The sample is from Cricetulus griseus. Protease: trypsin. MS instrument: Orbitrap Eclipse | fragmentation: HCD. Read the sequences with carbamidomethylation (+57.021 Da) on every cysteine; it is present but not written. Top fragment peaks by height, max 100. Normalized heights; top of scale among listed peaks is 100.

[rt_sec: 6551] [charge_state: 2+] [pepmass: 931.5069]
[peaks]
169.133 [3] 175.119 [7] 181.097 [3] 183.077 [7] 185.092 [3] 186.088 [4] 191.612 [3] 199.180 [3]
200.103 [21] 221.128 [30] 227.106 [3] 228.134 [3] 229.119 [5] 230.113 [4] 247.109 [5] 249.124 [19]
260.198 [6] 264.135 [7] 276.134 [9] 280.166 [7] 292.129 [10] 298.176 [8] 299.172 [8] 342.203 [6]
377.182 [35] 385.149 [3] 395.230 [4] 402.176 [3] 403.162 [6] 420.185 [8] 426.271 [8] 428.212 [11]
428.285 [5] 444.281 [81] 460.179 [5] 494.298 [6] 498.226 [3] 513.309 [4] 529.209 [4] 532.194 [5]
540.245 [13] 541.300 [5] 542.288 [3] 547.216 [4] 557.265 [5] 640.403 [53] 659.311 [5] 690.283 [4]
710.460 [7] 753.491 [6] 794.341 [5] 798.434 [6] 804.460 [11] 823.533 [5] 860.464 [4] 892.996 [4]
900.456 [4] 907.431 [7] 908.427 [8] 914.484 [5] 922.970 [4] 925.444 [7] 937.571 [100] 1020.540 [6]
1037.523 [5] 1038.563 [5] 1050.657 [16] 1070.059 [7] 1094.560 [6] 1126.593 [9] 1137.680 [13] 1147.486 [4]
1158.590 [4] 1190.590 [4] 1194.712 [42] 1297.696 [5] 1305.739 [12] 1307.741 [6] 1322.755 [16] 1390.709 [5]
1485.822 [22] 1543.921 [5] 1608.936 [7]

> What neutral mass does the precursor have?
1860.999 Da [(m/z − 1.00728) × 2].

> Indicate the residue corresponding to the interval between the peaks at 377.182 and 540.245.
gap=163.063; residue=tyrosine (Y); residue mass=163.063

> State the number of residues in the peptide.
Its length is 17 residues.

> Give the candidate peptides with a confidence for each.
TFQYQGSLPSLPVPSLK 0.99

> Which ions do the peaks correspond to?
y9 = 937.571, y4 = 444.281, y6 = 640.403, y12 = 1194.712, b3 = 377.182, a2 = 221.128, y14 = 1485.822, b2 = 249.124, y10 = 1050.657, y13 = 1322.755, y11 = 1137.680, b4 = 540.245, y13-NH3 = 1305.739, int QY = 292.129, int FQ = 276.134, int SLP = 298.176, b8-NH3 = 908.427, int QYQ = 420.185, y4-H2O = 426.271, b8 = 925.444, b8-H2O = 907.431, int SLP-H2O = 280.166, int QY-CO = 264.135, int PSLPV = 494.298, y15-H2O 2+ = 798.434, y7 = 753.491, y2 = 260.198, b7-H2O = 794.341, int PSLP = 395.230, int QG = 186.088, int PS = 185.092
Likely also present: AQVEIITDGEEPAEM[Oxidation]IQVLGPKPALK [z=3] - b2 = 200.103, b3 = 299.172, b4 = 428.212, y4 = 428.285, b5 = 541.300, y7 = 710.460